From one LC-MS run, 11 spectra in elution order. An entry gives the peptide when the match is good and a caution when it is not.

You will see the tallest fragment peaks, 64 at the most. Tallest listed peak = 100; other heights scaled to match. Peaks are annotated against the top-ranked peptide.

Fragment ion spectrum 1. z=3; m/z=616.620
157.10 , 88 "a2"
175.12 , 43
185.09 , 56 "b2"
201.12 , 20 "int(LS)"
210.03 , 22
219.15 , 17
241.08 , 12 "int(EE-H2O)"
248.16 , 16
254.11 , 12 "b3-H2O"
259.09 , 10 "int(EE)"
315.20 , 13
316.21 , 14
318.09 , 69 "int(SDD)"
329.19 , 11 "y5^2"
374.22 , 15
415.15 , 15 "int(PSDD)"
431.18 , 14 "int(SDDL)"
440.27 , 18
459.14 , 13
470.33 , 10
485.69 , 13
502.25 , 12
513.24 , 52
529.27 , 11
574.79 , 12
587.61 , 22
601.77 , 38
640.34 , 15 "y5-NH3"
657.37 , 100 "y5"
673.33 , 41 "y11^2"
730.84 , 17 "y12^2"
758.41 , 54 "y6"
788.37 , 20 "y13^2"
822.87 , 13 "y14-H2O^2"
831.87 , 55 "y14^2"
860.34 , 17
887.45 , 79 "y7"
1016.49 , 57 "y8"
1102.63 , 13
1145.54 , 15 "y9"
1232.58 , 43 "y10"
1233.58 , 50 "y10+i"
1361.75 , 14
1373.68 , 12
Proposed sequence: SPSDDLSEEETPRQEK selected as M+1
Confidence in the match: firm, 99%
Bonds covered: 10 of 15; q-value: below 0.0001; Residues whose order the peaks leave open: S1-P2, P12-K16

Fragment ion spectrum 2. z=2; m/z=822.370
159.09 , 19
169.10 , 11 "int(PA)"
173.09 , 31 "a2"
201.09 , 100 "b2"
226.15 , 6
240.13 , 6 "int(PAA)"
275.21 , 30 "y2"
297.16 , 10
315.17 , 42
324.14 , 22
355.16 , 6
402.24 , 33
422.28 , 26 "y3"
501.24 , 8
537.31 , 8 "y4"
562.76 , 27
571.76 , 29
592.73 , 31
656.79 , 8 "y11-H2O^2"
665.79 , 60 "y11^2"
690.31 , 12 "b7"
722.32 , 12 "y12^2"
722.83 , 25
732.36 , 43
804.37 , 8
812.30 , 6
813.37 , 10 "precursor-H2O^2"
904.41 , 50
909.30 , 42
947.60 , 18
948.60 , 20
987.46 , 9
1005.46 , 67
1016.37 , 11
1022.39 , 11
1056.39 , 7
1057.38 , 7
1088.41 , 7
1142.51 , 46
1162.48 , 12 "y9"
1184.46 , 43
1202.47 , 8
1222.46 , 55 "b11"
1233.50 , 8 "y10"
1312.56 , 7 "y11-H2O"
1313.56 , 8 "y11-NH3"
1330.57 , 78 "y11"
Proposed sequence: AELPAADQC[Carbamidomethyl]EDFKK, carrying a sodium ion in place of a proton (+21.982 Da) at an undetermined site
Confidence in the match: good, 90%

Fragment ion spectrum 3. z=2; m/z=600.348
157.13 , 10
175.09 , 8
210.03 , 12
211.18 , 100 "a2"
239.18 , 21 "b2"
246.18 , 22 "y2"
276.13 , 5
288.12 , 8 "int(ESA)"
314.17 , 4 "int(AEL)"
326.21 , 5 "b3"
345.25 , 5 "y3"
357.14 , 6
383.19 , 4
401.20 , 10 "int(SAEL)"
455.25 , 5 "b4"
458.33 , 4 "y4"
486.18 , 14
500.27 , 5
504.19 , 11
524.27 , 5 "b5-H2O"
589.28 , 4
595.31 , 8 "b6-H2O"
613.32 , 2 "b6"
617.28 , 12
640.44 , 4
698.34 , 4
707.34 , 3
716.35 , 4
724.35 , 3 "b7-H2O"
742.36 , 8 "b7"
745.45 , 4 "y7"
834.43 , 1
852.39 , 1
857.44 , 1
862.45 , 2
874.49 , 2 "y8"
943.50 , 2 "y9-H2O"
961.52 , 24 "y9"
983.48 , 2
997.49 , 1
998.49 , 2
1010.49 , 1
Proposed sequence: [Delta:H(2)C(2)]-LVSESAELVKV
Confidence in the match: good, 85%
Bonds covered: 7 of 10; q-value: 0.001; Residues whose order the peaks leave open: L1-V2, S5-A6, K10-V11

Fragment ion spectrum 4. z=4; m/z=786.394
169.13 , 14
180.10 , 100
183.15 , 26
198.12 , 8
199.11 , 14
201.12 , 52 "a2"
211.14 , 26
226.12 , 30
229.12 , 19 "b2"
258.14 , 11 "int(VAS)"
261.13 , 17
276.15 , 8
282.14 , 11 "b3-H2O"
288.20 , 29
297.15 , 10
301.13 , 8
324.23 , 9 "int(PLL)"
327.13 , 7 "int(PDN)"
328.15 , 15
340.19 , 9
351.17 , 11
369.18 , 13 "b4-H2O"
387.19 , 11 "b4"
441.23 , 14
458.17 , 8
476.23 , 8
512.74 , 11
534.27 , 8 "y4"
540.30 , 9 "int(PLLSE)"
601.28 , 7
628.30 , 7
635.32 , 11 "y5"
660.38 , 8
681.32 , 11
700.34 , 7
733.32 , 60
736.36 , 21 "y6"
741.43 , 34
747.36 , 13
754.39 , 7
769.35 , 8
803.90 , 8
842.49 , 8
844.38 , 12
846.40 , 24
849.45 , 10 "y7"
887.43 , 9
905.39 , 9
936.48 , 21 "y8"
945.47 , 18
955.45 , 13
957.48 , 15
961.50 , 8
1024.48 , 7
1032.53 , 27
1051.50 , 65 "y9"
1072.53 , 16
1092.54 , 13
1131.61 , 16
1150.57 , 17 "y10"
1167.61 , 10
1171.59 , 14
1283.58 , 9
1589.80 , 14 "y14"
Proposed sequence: EVASPLLSEVDLHYPDNLVN[Deamidated]SLTTSHYK
Confidence in the match: good, 90%
Bonds covered: 10 of 27; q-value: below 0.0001; Residues whose order the peaks leave open: E1-V2, A3-S4, P5-Y14, P15-L18, S25-K28

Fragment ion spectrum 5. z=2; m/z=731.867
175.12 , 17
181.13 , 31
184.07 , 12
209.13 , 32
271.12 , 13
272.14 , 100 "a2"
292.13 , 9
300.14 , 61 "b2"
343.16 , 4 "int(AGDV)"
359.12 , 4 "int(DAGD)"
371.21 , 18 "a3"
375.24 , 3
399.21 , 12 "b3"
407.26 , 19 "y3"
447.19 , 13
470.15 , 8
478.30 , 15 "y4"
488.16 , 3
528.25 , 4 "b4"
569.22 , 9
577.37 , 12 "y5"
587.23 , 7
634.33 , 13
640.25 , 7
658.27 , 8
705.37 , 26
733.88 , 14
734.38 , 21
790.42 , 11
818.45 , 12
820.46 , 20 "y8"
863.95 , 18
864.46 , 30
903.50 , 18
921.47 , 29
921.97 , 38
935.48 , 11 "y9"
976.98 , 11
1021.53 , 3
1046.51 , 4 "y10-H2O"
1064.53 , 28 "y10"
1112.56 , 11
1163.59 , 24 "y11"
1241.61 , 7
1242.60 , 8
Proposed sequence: [Delta:H(2)C(2)]-C[Carbamidomethyl]LVEDAGDVAFIK
Confidence in the match: good, 85%
Bonds covered: 7 of 12; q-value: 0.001; Residues whose order the peaks leave open: C1-L2, A6-D8, F11-K13

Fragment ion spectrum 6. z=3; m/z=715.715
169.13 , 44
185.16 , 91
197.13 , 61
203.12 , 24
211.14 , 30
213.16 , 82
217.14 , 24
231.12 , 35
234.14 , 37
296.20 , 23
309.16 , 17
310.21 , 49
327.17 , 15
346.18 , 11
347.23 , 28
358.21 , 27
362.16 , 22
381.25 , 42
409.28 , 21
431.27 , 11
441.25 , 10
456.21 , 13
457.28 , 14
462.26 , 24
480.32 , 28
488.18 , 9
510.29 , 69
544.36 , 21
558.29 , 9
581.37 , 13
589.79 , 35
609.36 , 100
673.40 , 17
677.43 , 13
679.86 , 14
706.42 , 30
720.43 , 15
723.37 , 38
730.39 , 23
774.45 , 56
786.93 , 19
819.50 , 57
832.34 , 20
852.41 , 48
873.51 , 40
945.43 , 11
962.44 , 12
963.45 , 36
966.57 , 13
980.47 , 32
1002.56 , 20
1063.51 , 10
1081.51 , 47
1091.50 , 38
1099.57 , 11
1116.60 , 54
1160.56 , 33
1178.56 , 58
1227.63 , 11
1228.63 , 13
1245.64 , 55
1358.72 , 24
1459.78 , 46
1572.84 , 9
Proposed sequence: no confident match

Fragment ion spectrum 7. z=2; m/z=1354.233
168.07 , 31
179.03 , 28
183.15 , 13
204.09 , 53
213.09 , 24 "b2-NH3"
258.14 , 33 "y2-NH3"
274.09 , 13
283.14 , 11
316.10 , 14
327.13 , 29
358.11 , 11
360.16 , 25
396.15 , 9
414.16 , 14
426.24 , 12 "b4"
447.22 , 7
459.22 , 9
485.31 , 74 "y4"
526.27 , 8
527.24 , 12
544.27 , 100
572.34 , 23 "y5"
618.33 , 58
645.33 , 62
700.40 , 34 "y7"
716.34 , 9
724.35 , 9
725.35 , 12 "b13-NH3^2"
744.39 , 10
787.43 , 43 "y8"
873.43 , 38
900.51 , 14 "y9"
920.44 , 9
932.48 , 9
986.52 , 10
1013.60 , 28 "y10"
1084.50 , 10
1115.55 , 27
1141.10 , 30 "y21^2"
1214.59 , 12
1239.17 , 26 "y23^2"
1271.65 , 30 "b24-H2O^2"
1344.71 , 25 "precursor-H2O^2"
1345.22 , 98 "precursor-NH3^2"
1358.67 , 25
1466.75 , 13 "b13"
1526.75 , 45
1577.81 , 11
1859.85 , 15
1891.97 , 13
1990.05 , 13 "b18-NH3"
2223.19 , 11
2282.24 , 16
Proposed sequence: QTPVPEEGREVLMQVILSGASPLQK selected as M+1
Confidence in the match: tentative, 45%
Other candidates: QTPVPEEGREVLMQVLLSGASPLQK selected as M+1 (tentative, 45%)
The sequence fits with Ile and with Leu.

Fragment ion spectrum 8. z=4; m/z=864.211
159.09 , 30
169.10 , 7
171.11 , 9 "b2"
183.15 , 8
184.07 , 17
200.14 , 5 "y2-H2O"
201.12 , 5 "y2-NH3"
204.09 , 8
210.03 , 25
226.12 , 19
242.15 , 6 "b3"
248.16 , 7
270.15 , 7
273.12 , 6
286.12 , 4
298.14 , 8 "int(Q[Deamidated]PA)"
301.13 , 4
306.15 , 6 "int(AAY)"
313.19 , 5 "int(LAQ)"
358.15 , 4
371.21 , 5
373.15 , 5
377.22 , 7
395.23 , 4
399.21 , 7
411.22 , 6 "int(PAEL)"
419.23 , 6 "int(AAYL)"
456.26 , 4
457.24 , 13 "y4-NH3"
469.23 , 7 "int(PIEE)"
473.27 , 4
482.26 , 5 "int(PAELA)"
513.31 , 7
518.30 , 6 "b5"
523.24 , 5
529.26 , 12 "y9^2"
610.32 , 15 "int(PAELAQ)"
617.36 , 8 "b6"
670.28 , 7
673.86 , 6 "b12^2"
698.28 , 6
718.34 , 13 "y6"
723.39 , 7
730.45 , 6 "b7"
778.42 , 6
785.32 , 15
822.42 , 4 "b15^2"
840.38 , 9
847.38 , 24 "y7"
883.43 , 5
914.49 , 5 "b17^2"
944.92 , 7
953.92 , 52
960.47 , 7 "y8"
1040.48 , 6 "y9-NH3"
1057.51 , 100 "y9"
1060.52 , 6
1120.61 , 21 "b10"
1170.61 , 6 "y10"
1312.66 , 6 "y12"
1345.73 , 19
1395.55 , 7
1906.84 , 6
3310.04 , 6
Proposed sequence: VAAYLVLM[Oxidation]KDPQ[Deamidated]PAELAQLAAALPIEEDQQAK selected as M+2
Confidence in the match: tentative, 60%
Other candidates: VAAYLVLM[Oxidation]KDPQPAELAQLAAALPIEEDQQAK selected as M+3 (speculative, 30%)
A deamidated peptide is hard to tell from a heavier isotope of the unmodified one.

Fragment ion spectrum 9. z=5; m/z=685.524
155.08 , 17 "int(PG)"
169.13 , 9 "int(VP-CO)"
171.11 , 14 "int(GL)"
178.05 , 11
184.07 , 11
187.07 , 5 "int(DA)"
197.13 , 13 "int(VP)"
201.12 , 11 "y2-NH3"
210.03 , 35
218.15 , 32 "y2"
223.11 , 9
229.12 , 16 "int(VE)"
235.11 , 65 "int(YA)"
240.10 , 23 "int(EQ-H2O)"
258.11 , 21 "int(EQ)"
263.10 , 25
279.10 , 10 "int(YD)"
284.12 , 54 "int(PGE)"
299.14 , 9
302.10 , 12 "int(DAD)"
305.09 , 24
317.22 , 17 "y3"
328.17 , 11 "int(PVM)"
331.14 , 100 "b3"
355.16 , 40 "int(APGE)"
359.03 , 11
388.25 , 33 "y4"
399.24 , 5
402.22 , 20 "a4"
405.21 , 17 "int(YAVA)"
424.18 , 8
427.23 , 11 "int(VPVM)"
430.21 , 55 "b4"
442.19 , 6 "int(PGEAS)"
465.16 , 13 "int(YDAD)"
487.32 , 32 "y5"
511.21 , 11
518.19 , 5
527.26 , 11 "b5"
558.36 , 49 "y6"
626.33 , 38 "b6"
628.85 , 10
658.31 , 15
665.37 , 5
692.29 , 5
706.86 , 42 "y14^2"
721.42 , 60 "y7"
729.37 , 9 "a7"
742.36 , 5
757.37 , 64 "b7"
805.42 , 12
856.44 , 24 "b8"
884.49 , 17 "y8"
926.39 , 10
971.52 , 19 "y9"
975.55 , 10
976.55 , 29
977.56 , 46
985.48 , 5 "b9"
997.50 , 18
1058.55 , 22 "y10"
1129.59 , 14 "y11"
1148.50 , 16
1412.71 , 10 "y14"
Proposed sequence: C[Carbamidomethyl]GLVPVMVEQYDADLC[Carbamidomethyl]SAPGEASSYYAVAVAK selected as M+3
Confidence in the match: firm, 98%
Bonds covered: 18 of 31; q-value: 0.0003; Residues whose order the peaks leave open: C1-L3, Q10-A18, P19-E21, A31-K32

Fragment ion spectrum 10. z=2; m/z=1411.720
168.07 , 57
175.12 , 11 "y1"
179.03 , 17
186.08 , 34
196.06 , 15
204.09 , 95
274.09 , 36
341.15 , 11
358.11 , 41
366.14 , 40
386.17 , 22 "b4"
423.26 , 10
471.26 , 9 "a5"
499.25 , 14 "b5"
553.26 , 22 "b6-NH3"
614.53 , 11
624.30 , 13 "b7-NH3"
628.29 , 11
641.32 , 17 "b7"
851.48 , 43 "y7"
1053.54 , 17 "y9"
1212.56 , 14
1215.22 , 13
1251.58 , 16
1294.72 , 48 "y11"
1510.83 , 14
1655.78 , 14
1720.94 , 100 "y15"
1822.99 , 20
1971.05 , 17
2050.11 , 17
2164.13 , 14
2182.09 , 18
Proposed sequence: AAENIAAMDLTPITDKLSDSVMFVLR selected as M+1
Confidence in the match: good, 90%
Bonds covered: 8 of 25; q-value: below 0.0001; Residues whose order the peaks leave open: A1-N4, M8-T11, P12-D15, K16-L17, S18-D19, S20-L25

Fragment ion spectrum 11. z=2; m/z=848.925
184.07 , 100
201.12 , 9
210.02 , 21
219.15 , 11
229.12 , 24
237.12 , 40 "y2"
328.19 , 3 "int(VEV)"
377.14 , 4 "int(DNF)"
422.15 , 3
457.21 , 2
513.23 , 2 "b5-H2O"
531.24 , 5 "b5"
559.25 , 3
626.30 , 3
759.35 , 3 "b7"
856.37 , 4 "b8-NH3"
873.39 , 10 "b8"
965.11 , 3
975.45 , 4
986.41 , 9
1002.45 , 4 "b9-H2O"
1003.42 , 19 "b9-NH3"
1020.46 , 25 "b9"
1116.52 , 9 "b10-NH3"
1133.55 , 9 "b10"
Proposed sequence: LTDNSLDNFLVEVFA
Confidence in the match: good, 90%
Bonds covered: 6 of 14; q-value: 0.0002; Residues whose order the peaks leave open: L1-S5, L6-D7, V11-V13, F14-A15

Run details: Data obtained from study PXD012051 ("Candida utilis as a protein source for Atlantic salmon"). The sample analysed here came from Salmo salar. Experimental condition: material: blood plasma. Proteolysis: trypsin. What were the spectra measured on? Q Exactive.